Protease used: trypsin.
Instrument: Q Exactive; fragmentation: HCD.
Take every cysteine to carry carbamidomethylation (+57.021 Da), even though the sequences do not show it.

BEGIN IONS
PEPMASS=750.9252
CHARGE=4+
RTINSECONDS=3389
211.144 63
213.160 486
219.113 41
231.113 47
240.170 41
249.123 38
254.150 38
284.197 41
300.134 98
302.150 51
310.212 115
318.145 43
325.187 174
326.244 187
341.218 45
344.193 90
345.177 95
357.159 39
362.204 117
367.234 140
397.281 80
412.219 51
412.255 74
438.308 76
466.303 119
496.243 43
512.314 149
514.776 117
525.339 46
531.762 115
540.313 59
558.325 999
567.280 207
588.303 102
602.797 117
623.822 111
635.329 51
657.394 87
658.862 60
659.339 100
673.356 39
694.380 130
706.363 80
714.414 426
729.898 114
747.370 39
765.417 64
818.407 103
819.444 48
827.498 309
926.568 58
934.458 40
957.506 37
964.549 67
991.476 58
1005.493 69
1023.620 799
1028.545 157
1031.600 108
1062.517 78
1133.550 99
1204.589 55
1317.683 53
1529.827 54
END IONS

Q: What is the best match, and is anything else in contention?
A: VIIAGAGGAAHLPGMAAAFTSIPVLGVPVQSK, probability 99%

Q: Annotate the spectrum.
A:
211.144,internal LP
213.160,b2
219.113,internal AF
231.113,internal FT-H2O
249.123,internal FT
254.150,internal GVP
310.212,internal IPV
325.187,internal PVQ
326.244,b3
344.193,y3-H2O
345.177,y3-NH3
357.159,internal PGMA
362.204,y3
367.234,internal PVLG
397.281,b4
412.219,internal PVQS
466.303,internal PVLGV
512.314,y10++
525.339,b6
540.313,y5-H2O
558.325,y5
657.394,y6
658.862,b15++
694.380,b16++
714.414,y7
729.898,b17++
765.417,b18++
827.498,y8
926.568,y9
1023.620,y10
1031.600,b12
1529.827,b18
Likely also present: FIDVGTGPGLPGIPLAIM[Oxidation]NPEK (3+), giving y6 747.370, y7 818.407, b10 957.506, y9 1028.545